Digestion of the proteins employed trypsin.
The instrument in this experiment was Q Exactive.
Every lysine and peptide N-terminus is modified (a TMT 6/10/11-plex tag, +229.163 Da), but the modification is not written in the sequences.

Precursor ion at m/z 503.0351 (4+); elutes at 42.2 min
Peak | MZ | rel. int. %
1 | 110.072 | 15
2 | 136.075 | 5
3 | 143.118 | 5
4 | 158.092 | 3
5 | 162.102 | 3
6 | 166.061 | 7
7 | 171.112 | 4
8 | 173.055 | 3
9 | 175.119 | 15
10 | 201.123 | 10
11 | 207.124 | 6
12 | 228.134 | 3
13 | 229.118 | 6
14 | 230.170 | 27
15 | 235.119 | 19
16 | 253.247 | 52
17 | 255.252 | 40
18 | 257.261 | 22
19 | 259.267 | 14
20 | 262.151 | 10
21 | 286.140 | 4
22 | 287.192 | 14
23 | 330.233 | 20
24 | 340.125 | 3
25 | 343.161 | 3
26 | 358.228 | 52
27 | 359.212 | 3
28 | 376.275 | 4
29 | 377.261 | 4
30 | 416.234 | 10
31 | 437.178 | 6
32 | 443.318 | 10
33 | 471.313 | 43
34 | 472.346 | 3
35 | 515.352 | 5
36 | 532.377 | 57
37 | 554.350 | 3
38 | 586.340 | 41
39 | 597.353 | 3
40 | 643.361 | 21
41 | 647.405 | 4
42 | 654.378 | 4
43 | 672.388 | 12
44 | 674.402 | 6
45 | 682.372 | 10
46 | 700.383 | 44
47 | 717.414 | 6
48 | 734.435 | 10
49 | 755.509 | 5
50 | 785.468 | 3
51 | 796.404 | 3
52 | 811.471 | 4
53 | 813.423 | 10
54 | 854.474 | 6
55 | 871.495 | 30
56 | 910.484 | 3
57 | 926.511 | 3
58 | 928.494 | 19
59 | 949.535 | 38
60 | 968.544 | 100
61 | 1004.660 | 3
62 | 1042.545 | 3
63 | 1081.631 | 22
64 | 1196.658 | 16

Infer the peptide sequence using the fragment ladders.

For precursor m/z 503.0351 and charge 4+: neutral mass 2008.111 Da.

y ladder as read from the C-terminus, with water plus a proton (19.018) as the base:
y1 175.119: +156.101 = R
y2 532.377: +357.258 = K(+229.16)
y3 647.405: +115.028 = D
y4 734.435: +87.030 = S
y5 871.495: +137.060 = H
y6 968.544: +97.049 = P
y7 1081.631: +113.087 = L/I
y8 1196.658: +115.027 = D
Subtract the last y ion from the whole peptide (MH+): 812.46 = residues left unassigned

From a start of one proton (1.007), the b ions read from the N-terminal end:
b1 287.192: +286.185 = G with the terminal +229.16
b2 358.228: +71.036 = A
b3 471.313: +113.085 = L/I
b4 586.340: +115.027 = D
b5 643.361: +57.021 = G
b6 700.383: +57.022 = G
b8 928.494: +228.111 = a gap that fits D + L/I, or E + V, or M + P (order open)

The complement of y 1196.658 lies 113.08 from b 700.383: L/I

The peptide assignment is GALDGGLDIPHSDKR, for which the calculated mass is 2008.111 Da. Telling L from I takes more than these masses.

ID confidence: 0.99
Explained peaks: {"y6": 968.544, "y2": 532.377, "b2": 358.228, "b6": 700.383, "b3": 471.313, "b4": 586.340, "y5": 871.495, "whole tag": 230.170, "y7": 1081.631, "b5": 643.361, "a2": 330.233, "b8": 928.494, "int PH": 235.119, "y8": 1196.658, "y1": 175.119, "imm(H)": 110.072, "b1": 287.192, "a6": 672.388, "a3": 443.318, "int LD-CO": 201.123, "y4": 734.435, "b6-H2O": 682.372, "y5-NH3": 854.474, "int PHSD": 437.178, "int PH-CO": 207.124, "int LD": 229.118, "y4-NH3": 717.414, "int GL-CO": 143.118, "y2-NH3": 515.352, "int LDG": 286.140, "int GL": 171.112, "y3": 647.405, "b8-H2O": 910.484, "int HSD": 340.125, "y4-NH3++": 359.212, "int DG": 173.055, "int GGL": 228.134, "y1-NH3": 158.092, "int LDGG": 343.161}